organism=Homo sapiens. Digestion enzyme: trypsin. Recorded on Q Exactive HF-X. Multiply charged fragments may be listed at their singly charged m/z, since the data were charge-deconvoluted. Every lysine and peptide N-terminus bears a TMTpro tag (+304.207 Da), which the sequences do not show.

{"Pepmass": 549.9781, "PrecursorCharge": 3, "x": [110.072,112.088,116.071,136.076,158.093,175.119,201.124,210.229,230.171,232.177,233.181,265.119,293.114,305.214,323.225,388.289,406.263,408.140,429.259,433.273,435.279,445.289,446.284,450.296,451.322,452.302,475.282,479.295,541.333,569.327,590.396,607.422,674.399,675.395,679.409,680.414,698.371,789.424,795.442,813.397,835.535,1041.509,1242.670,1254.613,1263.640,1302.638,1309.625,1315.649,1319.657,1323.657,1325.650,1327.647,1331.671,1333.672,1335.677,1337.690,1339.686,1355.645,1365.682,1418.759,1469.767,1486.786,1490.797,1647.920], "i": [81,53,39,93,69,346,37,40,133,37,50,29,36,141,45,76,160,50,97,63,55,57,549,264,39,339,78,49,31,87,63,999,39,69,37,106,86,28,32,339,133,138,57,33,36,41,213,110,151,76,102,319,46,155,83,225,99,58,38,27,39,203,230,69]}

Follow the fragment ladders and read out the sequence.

The precursor at m/z 549.9781 with charge 3+ has a neutral mass of 1646.912 Da.

Stepping through the y ions from the C-terminus, beginning from water plus a proton (19.018):
y1 175.119: +156.101 = R
y2 607.422: +432.303 = K(+304.21)
y4 835.535: +228.113 = a gap (could be D + L/I, or E + V, or M + P, in either order)
y ion 1242.670: +407.135 = an unread stretch
Interval from the last y ion to the full peptide (MH+): 405.25 = T with the terminal +304.21

b fragments, read from the N-terminus, starting with one proton (1.007):
b1 406.263: +405.256 = T with the terminal +304.21
b2 569.327: +163.064 = Y
b3 698.371: +129.044 = E
b4 813.397: +115.026 = D
b6 1041.509: +228.112 = a gap (could be D + L/I, or E + V, or M + P, in either order)
How far from the last b ion to MH+ minus water? 588.40 = a gap (could be K(+304.21) + R, in either order)

That gives TYED[228.112]KR; these steps do not settle the rest.

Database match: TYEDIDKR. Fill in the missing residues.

The gap of 228.112 is ID, calculated 228.111.
The peptide's calculated mass is 1646.912 Da.

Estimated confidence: secure
Peak identities:
607.42  y2
175.12  y1
813.40  b4
406.26  b1
305.21  tag ion
1041.51  b6
835.54  y4
136.08  Y immonium
569.33  b2
698.37  b3
158.09  y1-NH3
1647.92  p
590.40  y2-NH3
1242.67  y7
112.09  R-NH3 immonium
408.14  internal YED
541.33  a2